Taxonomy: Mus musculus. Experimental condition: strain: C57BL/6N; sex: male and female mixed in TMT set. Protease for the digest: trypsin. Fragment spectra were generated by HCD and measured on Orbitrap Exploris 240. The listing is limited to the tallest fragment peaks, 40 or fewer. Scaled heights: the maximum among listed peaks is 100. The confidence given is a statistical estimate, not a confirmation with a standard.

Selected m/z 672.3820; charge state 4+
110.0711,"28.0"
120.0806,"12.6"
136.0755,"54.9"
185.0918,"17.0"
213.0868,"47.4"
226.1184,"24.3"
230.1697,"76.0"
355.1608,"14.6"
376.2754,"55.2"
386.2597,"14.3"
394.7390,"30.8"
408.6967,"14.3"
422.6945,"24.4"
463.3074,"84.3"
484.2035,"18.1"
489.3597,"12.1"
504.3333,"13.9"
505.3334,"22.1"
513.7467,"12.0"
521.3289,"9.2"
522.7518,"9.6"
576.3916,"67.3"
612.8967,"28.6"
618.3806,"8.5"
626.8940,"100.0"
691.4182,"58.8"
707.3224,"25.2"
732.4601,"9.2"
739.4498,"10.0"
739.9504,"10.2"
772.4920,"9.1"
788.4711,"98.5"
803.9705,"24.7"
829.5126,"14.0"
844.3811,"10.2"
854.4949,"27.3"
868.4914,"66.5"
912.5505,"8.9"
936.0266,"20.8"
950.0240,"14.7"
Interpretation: FK(tmt)LNYK(tmt)PQEEYPDLSK(tmt), 99%
Formula: C117[13C]12H199N24[15N]3O34 | Mass error: +0.1 ppm | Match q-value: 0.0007 | Organism: Mus musculus | Observed mass: 2685.499 Da
Ion assignments:
110.0711,"28.0" unknown
120.0806,"12.6" imm F
136.0755,"54.9" imm Y
185.0918,"17.0" int(PD-CO)
213.0868,"47.4" int(PD)
226.1184,"24.3" int(PQ)
230.1697,"76.0" intact tag
355.1608,"14.6" int(PQE)
376.2754,"55.2" y1
386.2597,"14.3" unknown
394.7390,"30.8" y5(2+)
408.6967,"14.3" unknown
422.6945,"24.4" unknown
463.3074,"84.3" y2
484.2035,"18.1" int(PQEE)
489.3597,"12.1" unknown
504.3333,"13.9" unknown
505.3334,"22.1" b2
513.7467,"12.0" unknown
521.3289,"9.2" int(YK(tmt))
522.7518,"9.6" unknown
576.3916,"67.3" y3
612.8967,"28.6" unknown
618.3806,"8.5" b6-NH3(2+)
626.8940,"100.0" b6(2+)
691.4182,"58.8" y4
707.3224,"25.2" unknown
732.4601,"9.2" b4
739.4498,"10.0" b8(2+)
739.9504,"10.2" b8(2+)+i
772.4920,"9.1" unknown
788.4711,"98.5" y5
803.9705,"24.7" b9(2+)
829.5126,"14.0" unknown
844.3811,"10.2" unknown
854.4949,"27.3" unknown
868.4914,"66.5" b10(2+)
912.5505,"8.9" unknown
936.0266,"20.8" unknown
950.0240,"14.7" b11(2+)